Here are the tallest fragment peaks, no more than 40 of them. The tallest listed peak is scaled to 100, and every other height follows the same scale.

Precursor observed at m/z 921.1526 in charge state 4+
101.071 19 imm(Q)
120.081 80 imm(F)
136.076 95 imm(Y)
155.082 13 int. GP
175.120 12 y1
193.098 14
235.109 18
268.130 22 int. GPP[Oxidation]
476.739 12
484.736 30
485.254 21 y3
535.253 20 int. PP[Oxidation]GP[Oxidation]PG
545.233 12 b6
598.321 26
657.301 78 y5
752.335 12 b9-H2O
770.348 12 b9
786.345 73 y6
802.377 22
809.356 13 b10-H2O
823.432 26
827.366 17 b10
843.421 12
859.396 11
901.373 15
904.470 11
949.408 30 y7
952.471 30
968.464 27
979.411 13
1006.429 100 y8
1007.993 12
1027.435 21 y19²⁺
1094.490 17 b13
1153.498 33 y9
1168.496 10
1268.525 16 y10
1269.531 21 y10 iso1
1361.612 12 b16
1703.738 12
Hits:
- GSQGSQGPAGPP[Oxidation]GP[Oxidation]PGPP[Oxidation]GPP[Oxidation]GPSGGGYDFGYEGDFYR, probability 0.15
- GSQGSQGPAGPP[Oxidation]GPP[Oxidation]GP[Oxidation]PGPP[Oxidation]GPSGGGYDFGYEGDFYR, probability 0.15
Positional isomers that this scan does not fully resolve.

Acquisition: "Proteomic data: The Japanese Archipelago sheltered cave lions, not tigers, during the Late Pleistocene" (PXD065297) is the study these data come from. Experimental condition: organism: Panthera leo; material: bone; setting: modern museum specimen; extract: ammonium bicarbonate extraction, trypsin digestion. Enzyme: trypsin. The fragmentation method was HCD, and the measurements were made on Orbitrap Exploris 480.